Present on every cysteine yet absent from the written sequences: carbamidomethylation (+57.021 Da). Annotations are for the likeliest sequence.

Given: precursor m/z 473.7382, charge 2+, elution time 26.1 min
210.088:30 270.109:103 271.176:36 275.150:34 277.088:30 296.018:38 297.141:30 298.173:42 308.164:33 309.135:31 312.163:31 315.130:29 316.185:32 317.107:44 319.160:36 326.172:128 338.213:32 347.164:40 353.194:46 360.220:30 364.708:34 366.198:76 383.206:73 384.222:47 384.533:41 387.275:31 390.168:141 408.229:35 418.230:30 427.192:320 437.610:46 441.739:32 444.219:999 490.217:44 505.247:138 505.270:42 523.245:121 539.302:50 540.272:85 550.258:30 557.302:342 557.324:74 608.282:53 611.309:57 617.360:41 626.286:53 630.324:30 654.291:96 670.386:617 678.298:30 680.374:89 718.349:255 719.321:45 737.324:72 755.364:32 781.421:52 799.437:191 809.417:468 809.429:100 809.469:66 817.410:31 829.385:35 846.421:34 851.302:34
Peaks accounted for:
444.219 → y4
670.386 → y6
557.302 → y5
427.192 → y4-17
390.168 → b3
326.172 → b3-64
270.109 → internal PGD
540.272 → y5-17
781.421 → y7-18
347.164 → y3
441.739 → precursor-64^2+
Top hit: M[+15.9949]ELLPGDR
Estimated confidence: 99%
Mods: oxidation on M1
Molecular formula: C39H67N11O14S
Mass error: +3.0 ppm
Explained intensity: 46%
Bond coverage: 4 of 7
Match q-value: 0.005
Order not fixed by the main ion series: M1-E2, G6-R8

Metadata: Proteolysis was carried out with trypsin. The mass spectrometer used for acquisition was timsTOF Pro.